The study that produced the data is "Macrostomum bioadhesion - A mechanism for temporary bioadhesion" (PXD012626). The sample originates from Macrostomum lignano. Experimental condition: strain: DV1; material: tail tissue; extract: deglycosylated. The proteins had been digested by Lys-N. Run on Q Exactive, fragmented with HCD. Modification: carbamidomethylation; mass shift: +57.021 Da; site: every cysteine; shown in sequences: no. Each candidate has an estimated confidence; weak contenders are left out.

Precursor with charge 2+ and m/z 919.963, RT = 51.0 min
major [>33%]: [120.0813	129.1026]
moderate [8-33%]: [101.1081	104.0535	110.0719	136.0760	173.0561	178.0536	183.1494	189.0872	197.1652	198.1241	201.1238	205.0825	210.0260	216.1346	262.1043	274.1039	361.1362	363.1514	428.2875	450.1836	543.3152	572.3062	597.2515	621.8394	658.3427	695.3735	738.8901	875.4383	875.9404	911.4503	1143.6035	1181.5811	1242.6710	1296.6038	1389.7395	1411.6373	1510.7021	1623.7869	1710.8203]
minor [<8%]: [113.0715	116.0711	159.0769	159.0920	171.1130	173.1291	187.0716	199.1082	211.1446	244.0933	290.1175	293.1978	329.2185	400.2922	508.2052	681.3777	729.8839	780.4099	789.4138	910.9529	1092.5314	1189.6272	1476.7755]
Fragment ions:
| m/z | ion |
|---|---|
| 101.1081 | a(1) |
| 120.0813 | imm. F |
| 159.0769 | internal TG |
| 173.0561 | internal GD |
| 173.1291 | internal SL-CO |
| 187.0716 | y(2)-H2O |
| 189.0872 | internal ST |
| 198.1241 | b(2)-H2O |
| 199.1082 | b(2)-NH3 |
| 201.1238 | internal SL |
| 205.0825 | y(2) |
| 216.1346 | b(2) |
| 244.0933 | y(3)-H2O |
| 262.1043 | y(3) |
| 274.1039 | internal TGD |
| 329.2185 | b(3) |
| 361.1362 | internal STGD |
| 363.1514 | y(4) |
| 400.2922 | a(4) |
| 428.2875 | b(4) |
| 450.1836 | y(5) |
| 543.3152 | b(5) |
| 572.3062 | b(10)++ |
| 597.2515 | y(6) |
| 621.8394 | b(11)++ |
| 658.3427 | b(6) |
| 695.3735 | b(12)++ |
| 729.8839 | b(13)-H2O++ |
| 738.8901 | b(13)++ |
| 780.4099 | b(14)-H2O++ |
| 789.4138 | b(14)++ |
| 875.4383 | b(16)++ |
| 875.9404 | b(16)++ iso1 |
| 910.9529 | prec-H2O++ |
| 911.4503 | prec-NH3++ |
| 1143.6035 | b(10) |
| 1181.5811 | y(11) |
| 1242.6710 | b(11) |
| 1296.6038 | y(12) |
| 1389.7395 | b(12) |
| 1411.6373 | y(13) |
| 1476.7755 | b(13) |
| 1510.7021 | y(14) |
| 1623.7869 | y(15) |
| 1710.8203 | y(16) |
Matches:
- KSLVDDLRSEVFSTGDA (high, 99%)
PTMs: none | Formula: C78H127N21O30 | Calculated mass: 1837.9058 Da | Bond coverage: 13 of 16 | Order not shown by the fragments: L7-E10